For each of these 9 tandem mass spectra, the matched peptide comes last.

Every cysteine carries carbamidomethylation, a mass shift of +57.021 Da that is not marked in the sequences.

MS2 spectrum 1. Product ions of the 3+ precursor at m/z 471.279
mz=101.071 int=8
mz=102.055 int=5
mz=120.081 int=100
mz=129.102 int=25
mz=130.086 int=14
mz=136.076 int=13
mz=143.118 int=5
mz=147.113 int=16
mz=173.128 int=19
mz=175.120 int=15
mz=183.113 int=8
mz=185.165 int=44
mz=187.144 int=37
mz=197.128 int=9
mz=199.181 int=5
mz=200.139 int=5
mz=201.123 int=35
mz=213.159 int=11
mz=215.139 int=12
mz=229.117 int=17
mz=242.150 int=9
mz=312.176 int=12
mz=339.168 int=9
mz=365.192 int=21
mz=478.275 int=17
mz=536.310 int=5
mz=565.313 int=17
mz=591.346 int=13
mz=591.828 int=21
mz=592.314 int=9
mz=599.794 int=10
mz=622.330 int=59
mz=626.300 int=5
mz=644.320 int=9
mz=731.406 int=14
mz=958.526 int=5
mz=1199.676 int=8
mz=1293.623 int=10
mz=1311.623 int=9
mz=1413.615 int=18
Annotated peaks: 147.113 -> y1 +K, 731.406 -> y6, 958.526 -> y8 +NI, 536.310 -> y9++ +L, 1199.676 -> y10 +Q, 213.159 -> b2 +VI, 129.102 -> y1-H2O, 130.086 -> y1-NH3, 200.139 -> y3-NH3++, 591.828 -> y10-NH3++, 185.165 -> a2, 101.071 -> immonium Q, 102.055 -> immonium E
Likeliest peptide: VIQLNIDEAIRK
Conf.: 0.90
Molecular formula: C62H110N18O19

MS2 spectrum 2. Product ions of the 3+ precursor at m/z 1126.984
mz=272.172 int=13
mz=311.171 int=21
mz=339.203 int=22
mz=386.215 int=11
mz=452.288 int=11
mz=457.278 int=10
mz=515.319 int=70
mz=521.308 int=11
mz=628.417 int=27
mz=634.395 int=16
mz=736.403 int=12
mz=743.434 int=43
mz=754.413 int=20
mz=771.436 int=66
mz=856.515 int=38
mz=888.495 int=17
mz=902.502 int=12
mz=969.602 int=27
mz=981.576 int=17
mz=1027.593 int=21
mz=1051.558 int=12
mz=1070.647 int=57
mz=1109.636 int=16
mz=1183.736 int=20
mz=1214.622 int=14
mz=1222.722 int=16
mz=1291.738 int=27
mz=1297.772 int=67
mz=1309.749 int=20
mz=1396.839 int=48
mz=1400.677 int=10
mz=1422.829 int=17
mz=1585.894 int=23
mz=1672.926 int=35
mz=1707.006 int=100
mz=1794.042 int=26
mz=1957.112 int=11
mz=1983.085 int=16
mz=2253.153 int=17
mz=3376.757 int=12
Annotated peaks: 515.319 -> y5, 743.434 -> y7 +DL, 856.515 -> y8 +I, 969.602 -> y9 +L, 1070.647 -> y10 +T, 1183.736 -> y11 +L, 1297.772 -> y12 +N, 1396.839 -> y13 +V, 1707.006 -> y16 +PNV, 1794.042 -> y17 +S, 1957.112 -> y18 +Y, 457.278 -> b4, 771.436 -> b7 +SNI, 981.576 -> b9 +PI, 1109.636 -> b10 +Q, 1222.722 -> b11 +L, 1309.749 -> b12 +S, 1422.829 -> b13 +I, 1585.894 -> b14 +Y, 1672.926 -> b15 +S, 1983.085 -> b18 +PNV, 754.413 -> b7-NH3, 1291.738 -> b12-H2O, 311.171 -> internal-PNV, 339.203 -> internal-PIQ, 452.288 -> internal-IPIQ
Likeliest peptide: SKQISNIPIQLSIYSPNVVNLTLIDLPGLTK
Conf.: 0.99
Molecular formula: C154H260N38O46; Protein match: Phragmoplastin DRP1C (DRP1C, Q8LF21)

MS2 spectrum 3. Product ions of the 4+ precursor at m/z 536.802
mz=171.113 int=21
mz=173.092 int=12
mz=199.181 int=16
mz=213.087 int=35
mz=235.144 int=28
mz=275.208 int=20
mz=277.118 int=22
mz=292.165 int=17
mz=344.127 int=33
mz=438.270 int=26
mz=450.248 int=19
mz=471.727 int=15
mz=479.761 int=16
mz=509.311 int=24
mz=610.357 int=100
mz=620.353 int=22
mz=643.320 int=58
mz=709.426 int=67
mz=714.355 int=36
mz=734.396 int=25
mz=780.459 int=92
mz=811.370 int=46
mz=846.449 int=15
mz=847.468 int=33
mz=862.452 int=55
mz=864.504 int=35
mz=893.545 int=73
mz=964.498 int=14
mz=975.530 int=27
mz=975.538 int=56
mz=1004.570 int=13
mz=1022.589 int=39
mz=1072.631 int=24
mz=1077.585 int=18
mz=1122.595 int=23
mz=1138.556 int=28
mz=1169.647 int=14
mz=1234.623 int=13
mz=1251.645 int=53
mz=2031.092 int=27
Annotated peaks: 275.208 -> y2 +KK, 438.270 -> y3 +Y, 509.311 -> y4 +A, 610.357 -> y5 +T, 709.426 -> y6 +V, 780.459 -> y7 +A, 893.545 -> y8 +L, 1022.589 -> y9 +E, 1169.647 -> y10 +F, 2031.092 -> y19, 171.113 -> b2 +LG, 450.248 -> b5 +AAH, 620.353 -> b7 +LG, 847.468 -> b9 +LN, 975.538 -> b10 +Q, 1122.595 -> b11 +F, 1251.645 -> b12 +E, 1004.570 -> y9-H2O, 479.761 -> b10-NH3++, 1234.623 -> b12-NH3, 173.092 -> internal-TA, 277.118 -> internal-FE, 292.165 -> internal-YK
Likeliest peptide: LGAAHLGLNQFELAVTAYKK
Conf.: 0.99
Molecular formula: C99H158N26O27

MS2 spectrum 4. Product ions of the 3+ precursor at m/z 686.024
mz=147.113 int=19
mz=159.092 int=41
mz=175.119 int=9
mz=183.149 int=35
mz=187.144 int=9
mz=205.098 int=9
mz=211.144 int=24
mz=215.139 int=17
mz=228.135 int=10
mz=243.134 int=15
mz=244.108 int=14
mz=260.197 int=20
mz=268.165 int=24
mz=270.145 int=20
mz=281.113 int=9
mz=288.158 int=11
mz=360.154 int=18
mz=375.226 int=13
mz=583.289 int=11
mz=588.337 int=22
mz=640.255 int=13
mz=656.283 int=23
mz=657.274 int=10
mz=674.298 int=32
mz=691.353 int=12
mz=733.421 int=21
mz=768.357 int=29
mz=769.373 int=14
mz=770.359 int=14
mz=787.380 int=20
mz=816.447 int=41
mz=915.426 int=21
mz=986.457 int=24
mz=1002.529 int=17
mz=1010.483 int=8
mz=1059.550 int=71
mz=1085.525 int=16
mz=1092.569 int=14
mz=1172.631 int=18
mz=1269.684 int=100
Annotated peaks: 147.113 -> y1 +K, 260.197 -> y2 +L, 375.226 -> y3 +D, 588.337 -> y5 +NV, 816.447 -> y7 +EV, 1002.529 -> y8 +W, 1059.550 -> y9 +G, 1172.631 -> y10 +L, 1269.684 -> y11 +P, 243.134 -> b2 +IE, 674.298 -> b6, 787.380 -> b7 +L, 656.283 -> b6-H2O, 657.274 -> b6-NH3, 769.373 -> b7-H2O, 770.359 -> b7-NH3, 215.139 -> a2, 183.149 -> internal-LP-CO, 211.144 -> internal-LP, 244.108 -> internal-GW, 268.165 -> internal-PLG, 583.289 -> internal-PLGWE, 159.092 -> immonium W
Likeliest peptide: IEETNSLPLGWEVNVDLK
Conf.: 0.99
Molecular formula: C92H146N22O31

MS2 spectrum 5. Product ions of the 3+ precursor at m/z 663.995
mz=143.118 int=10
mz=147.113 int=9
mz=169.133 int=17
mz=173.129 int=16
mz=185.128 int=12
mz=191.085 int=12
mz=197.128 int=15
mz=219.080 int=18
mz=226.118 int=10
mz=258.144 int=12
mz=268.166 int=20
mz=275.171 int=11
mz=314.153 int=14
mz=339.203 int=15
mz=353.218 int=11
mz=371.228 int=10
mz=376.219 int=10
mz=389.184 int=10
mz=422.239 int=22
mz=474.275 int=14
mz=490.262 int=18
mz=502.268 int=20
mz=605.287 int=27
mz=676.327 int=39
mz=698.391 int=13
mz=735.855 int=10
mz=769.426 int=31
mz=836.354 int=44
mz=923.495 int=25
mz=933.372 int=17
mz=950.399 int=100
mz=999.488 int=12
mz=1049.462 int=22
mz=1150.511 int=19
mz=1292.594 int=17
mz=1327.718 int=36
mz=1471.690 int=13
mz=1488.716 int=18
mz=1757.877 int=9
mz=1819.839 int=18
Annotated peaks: 147.113 -> y1 +K, 275.171 -> y3 +GA, 376.219 -> y4 +T, 490.262 -> y5 +N, 605.287 -> y6 +D, 676.327 -> y7 +A, 836.354 -> y8 +C, 950.399 -> y9 +N, 1049.462 -> y10 +V, 1150.511 -> y11 +T, 1292.594 -> y13 +AA, 1488.716 -> y15 +PV, 219.080 -> b2 +MS, 389.184 -> b4 +LG, 502.268 -> b5 +L, 698.391 -> b7 +PV, 769.426 -> b8 +A, 258.144 -> y3-NH3, 933.372 -> y9-NH3, 1471.690 -> y15-NH3, 735.855 -> y15-H2O++, 314.153 -> b3-H2O, 923.495 -> b10-H2O, 191.085 -> a2, 474.275 -> a5, 169.133 -> internal-PV-CO, 197.128 -> internal-PV, 268.166 -> internal-GLP, 339.203 -> internal-PVAA, 371.228 -> internal-SLGL
Likeliest peptide: MSLGLPVAATVNCADNTGAK
Conf.: 0.99
Molecular formula: C82H140N24O29S2

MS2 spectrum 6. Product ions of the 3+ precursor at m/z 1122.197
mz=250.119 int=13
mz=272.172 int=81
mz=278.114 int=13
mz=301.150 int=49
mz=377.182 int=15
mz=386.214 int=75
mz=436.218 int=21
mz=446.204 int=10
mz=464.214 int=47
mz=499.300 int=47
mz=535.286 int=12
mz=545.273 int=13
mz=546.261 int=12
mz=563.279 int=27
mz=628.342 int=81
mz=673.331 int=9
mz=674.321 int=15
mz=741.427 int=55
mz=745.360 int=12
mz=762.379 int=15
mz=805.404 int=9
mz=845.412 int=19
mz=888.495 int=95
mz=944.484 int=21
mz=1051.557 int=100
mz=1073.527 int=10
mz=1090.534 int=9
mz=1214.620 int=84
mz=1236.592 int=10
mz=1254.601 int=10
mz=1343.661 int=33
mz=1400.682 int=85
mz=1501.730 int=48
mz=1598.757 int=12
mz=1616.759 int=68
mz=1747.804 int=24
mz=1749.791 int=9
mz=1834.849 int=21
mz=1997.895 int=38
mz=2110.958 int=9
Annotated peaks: 272.172 -> y2 +PR, 386.214 -> y3 +N, 499.300 -> y4 +L, 628.342 -> y5 +E, 741.427 -> y6 +L, 888.495 -> y7 +F, 1051.557 -> y8 +Y, 1214.620 -> y9 +Y, 1343.661 -> y10 +E, 1400.682 -> y11 +G, 1501.730 -> y12 +T, 1616.759 -> y13 +D, 1747.804 -> y14 +M, 1997.895 -> y16 +YS, 301.150 -> b3 +SVN, 464.214 -> b4 +Y, 563.279 -> b5 +V, 762.379 -> b8 +GAA, 1254.601 -> b12, 1598.757 -> y13-H2O, 446.204 -> b4-H2O, 545.273 -> b5-H2O, 546.261 -> b5-NH3, 673.331 -> b7-H2O, 845.412 -> b9-H2O, 944.484 -> b10-H2O, 1073.527 -> b11-H2O, 1236.592 -> b12-H2O, 436.218 -> a4, 535.286 -> a5, 250.119 -> internal-NY-CO, 278.114 -> internal-NY, 377.182 -> internal-VNY
Likeliest peptide: SVNYVGAATVEYLYSMDTGEYYFLELNPR
Conf.: 0.99
Molecular formula: C154H222N34O49S

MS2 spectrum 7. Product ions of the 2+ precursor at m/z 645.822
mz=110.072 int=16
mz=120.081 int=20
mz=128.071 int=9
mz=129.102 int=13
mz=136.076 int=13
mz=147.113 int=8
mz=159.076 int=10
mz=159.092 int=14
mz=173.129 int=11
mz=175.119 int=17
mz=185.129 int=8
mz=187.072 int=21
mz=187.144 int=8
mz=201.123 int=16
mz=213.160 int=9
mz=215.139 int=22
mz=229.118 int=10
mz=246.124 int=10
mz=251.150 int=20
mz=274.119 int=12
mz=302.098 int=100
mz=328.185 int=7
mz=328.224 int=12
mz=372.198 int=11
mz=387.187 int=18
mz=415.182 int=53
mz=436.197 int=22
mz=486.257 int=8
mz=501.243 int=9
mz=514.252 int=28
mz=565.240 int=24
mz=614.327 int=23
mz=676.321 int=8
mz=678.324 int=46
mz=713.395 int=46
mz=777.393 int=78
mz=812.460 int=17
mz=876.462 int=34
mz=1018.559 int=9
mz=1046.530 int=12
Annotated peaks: 175.119 -> y1 +R, 436.197 -> y4 +GM[Oxidation]G, 565.240 -> y5 +E, 678.324 -> y6 +L, 777.393 -> y7 +V, 876.462 -> y8 +V, 187.072 -> b2 +DA, 302.098 -> b3 +D, 415.182 -> b4 +L, 514.252 -> b5 +V, 372.198 -> y4-CH4SO, 501.243 -> y5-CH4SO, 614.327 -> y6-CH4SO, 713.395 -> y7-CH4SO, 812.460 -> y8-CH4SO, 159.076 -> a2, 387.187 -> a4, 486.257 -> a5, 201.123 -> internal-DL-CO, 213.160 -> internal-LV, 229.118 -> internal-DL, 328.185 -> internal-DLV
Likeliest peptide: DADLVVLEGM[Oxidation]GR
Conf.: 0.99
Molecular formula: C53H91N15O20S

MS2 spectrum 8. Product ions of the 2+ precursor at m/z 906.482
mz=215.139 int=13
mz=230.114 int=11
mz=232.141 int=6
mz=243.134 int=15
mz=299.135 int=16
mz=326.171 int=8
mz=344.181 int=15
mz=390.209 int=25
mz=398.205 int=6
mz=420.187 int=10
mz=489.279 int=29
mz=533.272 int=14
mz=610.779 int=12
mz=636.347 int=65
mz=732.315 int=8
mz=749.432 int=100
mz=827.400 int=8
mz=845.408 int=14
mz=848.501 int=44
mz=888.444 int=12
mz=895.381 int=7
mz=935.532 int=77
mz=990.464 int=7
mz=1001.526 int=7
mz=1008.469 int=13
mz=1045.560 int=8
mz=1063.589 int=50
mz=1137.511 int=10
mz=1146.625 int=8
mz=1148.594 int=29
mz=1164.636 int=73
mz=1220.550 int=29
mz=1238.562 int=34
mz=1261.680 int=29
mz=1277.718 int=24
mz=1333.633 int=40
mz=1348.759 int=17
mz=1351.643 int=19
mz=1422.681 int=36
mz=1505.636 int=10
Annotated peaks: 232.141 -> y2 +GR, 888.444 -> y8, 1001.526 -> y9 +I, 1148.594 -> y10 +F, 1261.680 -> y11 +I, 420.187 -> b5-H2O, 533.272 -> b6-H2O
Likeliest peptide: [Gln->pyro-Glu]-QAAPSIIFIDEIDAIGR
Conf.: 0.90
Molecular formula: C82H130N20O26

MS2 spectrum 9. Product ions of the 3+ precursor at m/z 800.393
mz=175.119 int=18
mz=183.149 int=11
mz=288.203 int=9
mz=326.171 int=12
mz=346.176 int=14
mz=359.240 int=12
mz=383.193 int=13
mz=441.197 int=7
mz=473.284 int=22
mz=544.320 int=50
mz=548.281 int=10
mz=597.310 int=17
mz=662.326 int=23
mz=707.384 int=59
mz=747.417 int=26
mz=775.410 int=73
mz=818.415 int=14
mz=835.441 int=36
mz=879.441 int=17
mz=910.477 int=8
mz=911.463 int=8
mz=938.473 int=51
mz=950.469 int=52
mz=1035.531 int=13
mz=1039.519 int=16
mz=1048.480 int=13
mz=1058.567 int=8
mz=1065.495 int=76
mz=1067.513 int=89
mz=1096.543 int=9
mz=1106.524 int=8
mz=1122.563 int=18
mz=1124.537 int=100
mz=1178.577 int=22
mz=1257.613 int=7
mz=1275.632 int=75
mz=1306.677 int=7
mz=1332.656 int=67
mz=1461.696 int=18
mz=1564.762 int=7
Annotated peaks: 175.119 -> y1 +R, 288.203 -> y2 +I, 359.240 -> y3 +A, 473.284 -> y4 +N, 544.320 -> y5 +A, 707.384 -> y6 +Y, 835.441 -> y7 +Q, 950.469 -> y8 +D, 1065.495 -> y9 +D, 1178.577 -> y10 +L, 1275.632 -> y11 +P, 1332.656 -> y12 +G, 1461.696 -> y13 +E, 548.281 -> b4, 662.326 -> b5 +N, 775.410 -> b6 +L, 938.473 -> b7 +Y, 1067.513 -> b8 +E, 1124.537 -> b9 +G, 818.415 -> y7-NH3, 1257.613 -> y11-H2O, 1106.524 -> b9-H2O, 747.417 -> a6, 910.477 -> a7, 1039.519 -> a8, 1096.543 -> a9, 326.171 -> internal-PLD, 383.193 -> internal-GPLD, 441.197 -> internal-PLDD
Likeliest peptide: YRVENLYEGPLDDQYANAIR
Conf.: 0.99
Molecular formula: C106H159N29O35; Protein match: Elongation factor 2 (LOS1, Q9ASR1)

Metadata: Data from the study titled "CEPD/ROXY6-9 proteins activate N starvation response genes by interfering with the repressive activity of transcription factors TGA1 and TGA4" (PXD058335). In terms of species, the sample is from Arabidopsis thaliana. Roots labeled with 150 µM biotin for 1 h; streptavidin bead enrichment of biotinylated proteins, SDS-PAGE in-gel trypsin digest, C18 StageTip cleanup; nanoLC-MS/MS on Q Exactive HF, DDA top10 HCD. Peptides were generated by digestion with trypsin. Run on Q Exactive HF. The peak lists were processed by MaxQuant, which moves fragments of known charge to their 1+ m/z.